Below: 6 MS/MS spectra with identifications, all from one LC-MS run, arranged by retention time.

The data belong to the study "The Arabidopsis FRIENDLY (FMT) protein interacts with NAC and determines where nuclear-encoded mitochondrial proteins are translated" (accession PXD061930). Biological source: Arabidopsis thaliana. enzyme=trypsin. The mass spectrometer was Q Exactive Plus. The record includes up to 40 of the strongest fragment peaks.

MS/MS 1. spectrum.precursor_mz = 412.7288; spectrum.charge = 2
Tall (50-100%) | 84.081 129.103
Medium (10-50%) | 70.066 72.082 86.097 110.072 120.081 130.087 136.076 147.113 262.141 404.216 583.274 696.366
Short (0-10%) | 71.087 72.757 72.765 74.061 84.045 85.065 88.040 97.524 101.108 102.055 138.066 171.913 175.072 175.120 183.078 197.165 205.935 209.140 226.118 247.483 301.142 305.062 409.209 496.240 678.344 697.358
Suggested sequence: KLSSFDK - firm
Monoisotopic mass: 823.4440 Da | Share of listed intensity explained: 65% | Order not fixed by the main ion series: none
Identified fragments:
Imm-K-NH3 84.081
Imm-L/I 86.097
Imm-D 88.040
a1+ 101.108
Imm-F 120.081
y1-H2O+ 129.103
y1-NH3+ 130.087
y1+ 147.113
y2+ 262.141
precursor-NH3++ 404.216
y3+ 409.209
y4+ 496.240
y5+ 583.274
b6+ 678.344
y6+ 696.366

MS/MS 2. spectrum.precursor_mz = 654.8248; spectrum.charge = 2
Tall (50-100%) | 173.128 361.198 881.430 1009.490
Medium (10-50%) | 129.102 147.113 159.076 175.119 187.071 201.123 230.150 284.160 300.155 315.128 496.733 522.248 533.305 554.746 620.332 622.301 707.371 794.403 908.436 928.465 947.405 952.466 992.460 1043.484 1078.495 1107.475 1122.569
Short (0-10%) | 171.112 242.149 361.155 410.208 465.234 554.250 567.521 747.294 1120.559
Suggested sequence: GEIGASSSSSSALR - firm
Monoisotopic mass: 1307.6317 Da | Share of listed intensity explained: 48% | Order not fixed by the main ion series: G1-E2, S10-L13
Identified fragments:
a2+ 159.076
int(IG) 171.112
y1+ 175.119
b2+ 187.071
int(IGA) 242.149
b3+ 300.155
b5-H2O+ 410.208
y11-NH3++ 496.733
y5+ 533.305
y6+ 620.332
y7+ 707.371
y8+ 794.403
y9+ 881.430
y10+ 952.466
y11-NH3+ 992.460
y11+ 1009.490
y12+ 1122.569

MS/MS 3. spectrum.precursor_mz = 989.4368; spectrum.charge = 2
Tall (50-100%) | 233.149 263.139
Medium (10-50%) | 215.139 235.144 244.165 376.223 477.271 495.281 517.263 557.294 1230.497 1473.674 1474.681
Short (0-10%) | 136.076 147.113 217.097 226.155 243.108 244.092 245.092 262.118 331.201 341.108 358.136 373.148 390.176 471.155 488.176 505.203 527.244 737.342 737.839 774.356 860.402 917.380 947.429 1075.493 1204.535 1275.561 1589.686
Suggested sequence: FNQDPTAEQSSSEPTDPK - firm
Monoisotopic mass: 1976.8599 Da | Share of listed intensity explained: 25% | Order not fixed by the main ion series: F1-N2, P5-T6, S11-E13, P14-D16
Identified fragments:
y1+ 147.113
y2-H2O+ 226.155
y2+ 244.165
b2-NH3+ 245.092
b2+ 262.118
int(NQD) 358.136
b3-NH3+ 373.148
b3+ 390.176
b4-NH3+ 488.176
b4+ 505.203
int(PTAEQ) 527.244
y5+ 557.294
y14++ 737.342
y14++ 13C 737.839
y8+ 860.402
y9+ 947.429
y10+ 1075.493
y11+ 1204.535
y12+ 1275.561
y14+ 1473.674
y14+ 13C 1474.681

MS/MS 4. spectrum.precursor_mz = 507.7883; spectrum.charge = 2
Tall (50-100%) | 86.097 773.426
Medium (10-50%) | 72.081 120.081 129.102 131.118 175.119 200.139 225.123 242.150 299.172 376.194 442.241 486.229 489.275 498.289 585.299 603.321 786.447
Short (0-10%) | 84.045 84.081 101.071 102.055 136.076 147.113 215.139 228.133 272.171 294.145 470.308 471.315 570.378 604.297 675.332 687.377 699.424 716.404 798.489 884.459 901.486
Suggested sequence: LQGLNISNR - firm
Monoisotopic mass: 1013.5618 Da | Share of listed intensity explained: 61% | Order not fixed by the main ion series: S7-N8
Identified fragments:
Imm-Q-NH3 84.045
Imm-L/I 86.097
Imm-Q 101.071
y1+ 175.119
int(LN-CO) 200.139
b2-NH3+ 225.123
int(LN) 228.133
b2+ 242.150
b3+ 299.172
y3+ 376.194
y8-H2O++ 442.241
y4+ 489.275
y5+ 603.321
y6+ 716.404
y7+ 773.426
y8-NH3+ 884.459
y8+ 901.486

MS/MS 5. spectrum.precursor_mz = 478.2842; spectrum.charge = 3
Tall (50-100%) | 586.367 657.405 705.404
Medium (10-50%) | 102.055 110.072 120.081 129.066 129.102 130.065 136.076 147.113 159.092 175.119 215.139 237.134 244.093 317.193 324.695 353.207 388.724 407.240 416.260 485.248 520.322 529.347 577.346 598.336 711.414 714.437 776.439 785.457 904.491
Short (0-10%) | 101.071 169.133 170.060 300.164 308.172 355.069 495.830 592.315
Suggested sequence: HVAVIGAGAAGLVAAR - firm
Monoisotopic mass: 1431.8310 Da | Share of listed intensity explained: 69% | Order not fixed by the main ion series: H1-V2
Identified fragments:
int(GA-CO) 101.071
Imm-H 110.072
int(GA) 129.066
y1+ 175.119
b2+ 237.134
y3-NH3+ 300.164
b3+ 308.172
y3+ 317.193
b7++ 324.695
b8++ 353.207
b9++ 388.724
b4+ 407.240
y4+ 416.260
b5+ 520.322
y5+ 529.347
b6+ 577.346
y6+ 586.367
y7+ 657.405
b8+ 705.404
y8-NH3+ 711.414
b9+ 776.439
y9+ 785.457
b11+ 904.491

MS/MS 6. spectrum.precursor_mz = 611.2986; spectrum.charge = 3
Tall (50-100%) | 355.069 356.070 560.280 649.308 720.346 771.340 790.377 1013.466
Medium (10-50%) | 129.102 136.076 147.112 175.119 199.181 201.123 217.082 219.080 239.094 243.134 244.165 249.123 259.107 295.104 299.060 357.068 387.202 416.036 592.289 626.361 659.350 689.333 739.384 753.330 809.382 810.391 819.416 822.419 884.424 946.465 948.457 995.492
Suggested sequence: FAHAGDTALEVAGNTAMR - good
Monoisotopic mass: 1830.8683 Da | Share of listed intensity explained: 36% | Order not fixed by the main ion series: F1-A8, N14-M17
Identified fragments:
y1+ 175.119
y5+ 592.289
y6+ 649.308
y7+ 720.346
b8-H2O+ 753.330
b8+ 771.340
y8+ 819.416
b9+ 884.424
y9+ 948.457
b10+ 1013.466